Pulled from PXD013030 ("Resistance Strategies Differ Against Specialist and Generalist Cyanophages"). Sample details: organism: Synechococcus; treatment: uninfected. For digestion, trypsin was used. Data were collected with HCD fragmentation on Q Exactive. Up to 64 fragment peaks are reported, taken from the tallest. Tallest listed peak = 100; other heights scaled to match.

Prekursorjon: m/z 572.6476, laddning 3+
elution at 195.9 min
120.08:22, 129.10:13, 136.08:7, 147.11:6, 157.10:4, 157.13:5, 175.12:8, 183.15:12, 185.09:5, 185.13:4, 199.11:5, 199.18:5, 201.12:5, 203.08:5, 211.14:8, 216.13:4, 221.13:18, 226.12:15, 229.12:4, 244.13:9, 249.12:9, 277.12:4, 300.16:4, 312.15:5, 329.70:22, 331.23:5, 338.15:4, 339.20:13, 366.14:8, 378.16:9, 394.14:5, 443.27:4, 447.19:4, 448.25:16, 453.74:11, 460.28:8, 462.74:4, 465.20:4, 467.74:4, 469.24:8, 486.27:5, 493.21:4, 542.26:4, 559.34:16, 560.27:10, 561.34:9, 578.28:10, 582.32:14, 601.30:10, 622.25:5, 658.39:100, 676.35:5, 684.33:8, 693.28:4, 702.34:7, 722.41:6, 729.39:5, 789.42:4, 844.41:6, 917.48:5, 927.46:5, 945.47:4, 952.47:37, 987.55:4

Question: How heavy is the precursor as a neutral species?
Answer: 1714.921 Da, calculated as (m/z − 1.00728) × 3.

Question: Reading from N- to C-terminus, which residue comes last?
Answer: Arginine (R)

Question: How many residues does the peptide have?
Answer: The peptide has 15 residues.

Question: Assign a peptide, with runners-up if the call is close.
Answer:
#1 [Carbamidomethyl]-VSPQLFDTLPLSSVR 0.90

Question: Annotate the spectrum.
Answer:
y1	175.12
y4	448.25
y6	658.39
y6++	329.70
y9	987.55
b1	157.10
b2	244.13
b4	469.24
b5	582.32
b6	729.39
b7	844.41
b8	945.47
b2-H2O	226.12
b8-H2O	927.46
a1	129.10
a2	216.13
internal LP-CO	183.15
internal SP	185.09
internal LS	201.12
internal LP	211.14
internal PQL	339.20
internal PQLF	486.27
internal PQLFD	601.30
internal PQLFDT	702.34
F immonium	120.08

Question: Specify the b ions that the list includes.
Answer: b1, b2, b4, b5, b6, b7 and b8.

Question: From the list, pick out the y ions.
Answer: y1, y4, y6 and y9.

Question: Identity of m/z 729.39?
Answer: The peak at m/z 729.39 is b6: the first 6 residues (VSPQLF), charge 1+.